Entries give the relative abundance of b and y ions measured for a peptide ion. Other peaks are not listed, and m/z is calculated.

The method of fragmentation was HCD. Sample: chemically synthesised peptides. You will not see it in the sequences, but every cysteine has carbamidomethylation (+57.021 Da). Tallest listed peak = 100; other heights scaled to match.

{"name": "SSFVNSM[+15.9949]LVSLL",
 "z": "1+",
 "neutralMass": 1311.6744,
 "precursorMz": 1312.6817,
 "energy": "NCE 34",
 "MZ": [322.140, 421.208, 535.251, 622.283, 769.319, 882.403],
 "RelativeIntensity": [100.00, 50.00, 43.31, 38.18, 31.76, 31.23],
 "label": ["b3+", "b4+", "b5+", "b6+", "b7+", "b8+"]}

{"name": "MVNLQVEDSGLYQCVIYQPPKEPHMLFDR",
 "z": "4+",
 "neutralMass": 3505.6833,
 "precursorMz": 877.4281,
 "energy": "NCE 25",
 "MZ": [175.119, 219.111, 231.116, 345.159, 458.229, 458.243, 586.302, 635.324, 681.339, 683.850, 685.370, 747.880, 774.378, 814.413, 829.411, 860.091, 885.953, 915.451, 929.440, 935.488, 974.470, 1015.503, 1044.493, 1073.493, 1079.532, 1161.064, 1172.588, 1186.577, 1217.606, 1246.117, 1269.641, 1289.633, 1347.146, 1366.694, 1411.667, 1413.683, 1494.752],
 "RelativeIntensity": [18.31, 5.46, 18.58, 48.39, 24.30, 24.30, 14.93, 6.30, 10.49, 100.00, 22.71, 6.23, 6.41, 11.65, 24.33, 4.53, 35.62, 19.45, 5.80, 25.37, 4.32, 33.96, 6.13, 10.15, 26.83, 33.18, 6.19, 9.12, 7.18, 13.11, 7.27, 7.65, 11.09, 31.23, 7.73, 5.35, 6.45],
 "label": ["y1+", "y3++", "b2+", "b3+", "y7++", "b4+", "b5+", "y10++", "y5+", "y11++", "b6+", "y12++", "y18+++", "b7+", "y13++", "y21+++", "y14++", "y7+", "b8+", "y15++", "y24+++", "y16++", "y8+", "b10+", "y17++", "y18++", "y9+", "b11+", "y19++", "y20++", "y10+", "y21++", "y22++", "y11+", "y23++", "b24++", "y12+"]}

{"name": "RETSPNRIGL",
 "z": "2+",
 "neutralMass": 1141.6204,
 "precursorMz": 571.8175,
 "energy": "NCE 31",
 "MZ": [132.102, 189.123, 286.145, 286.151, 387.199, 421.217, 458.309, 474.231, 477.759, 506.270, 669.404, 685.326, 756.436, 857.484, 986.527],
 "RelativeIntensity": [9.14, 38.96, 21.23, 21.23, 20.63, 100.00, 12.83, 76.27, 16.75, 14.79, 27.71, 24.88, 30.13, 65.82, 78.08],
 "label": ["y1+", "y2+", "b5++", "b2+", "b3+", "b7++", "y4+", "b4+", "b8++", "b9++", "y6+", "b6+", "y7+", "y8+", "y9+"]}

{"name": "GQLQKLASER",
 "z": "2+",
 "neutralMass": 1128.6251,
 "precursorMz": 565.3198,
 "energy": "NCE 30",
 "MZ": [175.119, 186.087, 299.171, 304.162, 352.208, 391.194, 416.238, 427.230, 462.231, 472.780, 536.809, 555.325, 575.315, 668.409, 703.410, 739.446, 831.468, 944.552, 955.521],
 "RelativeIntensity": [17.47, 100.00, 31.05, 1.86, 2.50, 16.83, 7.84, 7.57, 46.09, 64.75, 4.97, 1.92, 76.71, 12.84, 73.44, 6.24, 65.87, 48.95, 5.31],
 "label": ["y1+", "b2+", "b3+", "y2+", "y6++", "y3+", "y7++", "b4+", "y4+", "y8++", "y9++", "b5+", "y5+", "b6+", "y6+", "b7+", "y7+", "y8+", "b9+"]}

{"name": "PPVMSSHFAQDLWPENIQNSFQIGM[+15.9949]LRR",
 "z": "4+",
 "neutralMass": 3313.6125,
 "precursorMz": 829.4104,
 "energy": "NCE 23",
 "MZ": [175.119, 195.113, 294.181, 368.676, 425.222, 442.210, 477.729, 541.758, 599.271, 606.981, 619.327, 655.814, 669.007, 683.356, 736.345, 748.853, 796.920, 811.409, 860.432, 861.441, 883.413, 909.968, 954.450, 1003.007, 1007.820, 1059.549, 1073.194, 1117.063, 1181.092, 1197.536, 1213.565, 1216.611, 1310.620, 1496.699],
 "RelativeIntensity": [1.06, 0.55, 2.11, 6.41, 0.97, 12.04, 16.15, 15.14, 58.98, 28.88, 0.57, 61.87, 9.45, 2.51, 9.18, 34.52, 3.77, 2.31, 0.94, 3.42, 2.51, 100.00, 2.47, 20.36, 0.71, 4.74, 1.81, 5.53, 3.96, 0.97, 0.76, 2.66, 3.99, 3.26],
 "label": ["y1+", "b2+", "b3+", "b7++", "b4+", "b8++", "b9++", "b10++", "b11++", "y15+++", "y10++", "b12++", "y16+++", "y11++", "b7+", "b13++", "y13++", "y20+++", "y21+++", "y14++", "b8+", "y15++", "b9+", "y16++", "y25+++", "y17++", "y27+++", "y18++", "y19++", "b11+", "b21++", "y20++", "b12+", "b13+"]}

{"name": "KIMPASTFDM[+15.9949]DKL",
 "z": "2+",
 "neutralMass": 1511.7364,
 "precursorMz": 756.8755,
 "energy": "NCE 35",
 "MZ": [132.102, 242.186, 260.197, 373.227, 375.224, 522.259, 541.317, 570.766, 628.349, 636.286, 637.286, 691.328, 784.355, 876.465, 885.402, 972.434, 991.492, 1043.471, 1140.524, 1253.554, 1271.565, 1384.649],
 "RelativeIntensity": [5.68, 43.10, 43.60, 100.00, 16.22, 41.42, 8.19, 35.99, 5.26, 19.81, 27.62, 4.32, 20.29, 4.73, 15.47, 31.96, 14.69, 20.60, 95.10, 9.34, 21.39, 4.34],
 "label": ["y1+", "b2+", "y2+", "b3+", "y3+", "y4+", "b5+", "y10++", "b6+", "y11++", "y5+", "b12++", "y6+", "b8+", "y7+", "y8+", "b9+", "y9+", "y10+", "b11+", "y11+", "y12+"]}

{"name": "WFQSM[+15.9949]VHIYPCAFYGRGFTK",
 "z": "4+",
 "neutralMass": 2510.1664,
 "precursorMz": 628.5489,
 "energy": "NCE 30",
 "MZ": [147.113, 248.160, 334.155, 414.722, 462.214, 488.256, 489.568, 523.775, 549.246, 572.949, 603.790, 605.971, 652.316, 653.308, 654.983, 665.373, 683.994, 726.680, 733.848, 775.703, 789.028, 790.390, 828.436, 858.919, 908.454, 975.505, 1025.487, 1046.542, 1303.625, 1305.609],
 "RelativeIntensity": [32.81, 9.36, 28.22, 8.19, 7.04, 22.08, 4.63, 6.65, 4.00, 12.71, 4.05, 7.82, 100.00, 32.37, 9.74, 29.76, 64.94, 48.54, 52.64, 81.54, 10.05, 28.34, 44.56, 31.54, 12.99, 28.32, 32.30, 11.39, 19.27, 6.60],
 "label": ["y1+", "y2+", "b2+", "y7++", "b3+", "y8++", "y12+++", "y9++", "b4+", "y14+++", "y10++", "y15+++", "y11++", "b10++", "y16+++", "y6+", "y17+++", "y18+++", "y12++", "y19+++", "b19+++", "y13++", "y7+", "y14++", "y15++", "y8+", "y17++", "y9+", "y11+", "b10+"]}

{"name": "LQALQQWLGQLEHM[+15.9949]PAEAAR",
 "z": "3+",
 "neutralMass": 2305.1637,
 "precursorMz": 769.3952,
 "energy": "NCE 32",
 "MZ": [175.119, 242.150, 246.156, 313.187, 317.193, 449.714, 554.330, 570.777, 614.326, 663.317, 719.859, 761.361, 812.899, 876.928, 898.420, 940.957, 997.499, 1027.463, 1033.018, 1140.547, 1325.627, 1438.711],
 "RelativeIntensity": [25.07, 100.00, 8.22, 96.68, 12.01, 9.28, 6.13, 8.71, 56.25, 21.88, 25.93, 14.66, 24.32, 14.34, 16.32, 15.97, 6.33, 12.95, 27.03, 11.38, 16.31, 7.84],
 "label": ["y1+", "b2+", "y2+", "b3+", "y3+", "y8++", "b5+", "y10++", "y6+", "y12++", "y13++", "y7+", "y14++", "y15++", "y8+", "y16++", "y17++", "y9+", "y18++", "y10+", "y12+", "y13+"]}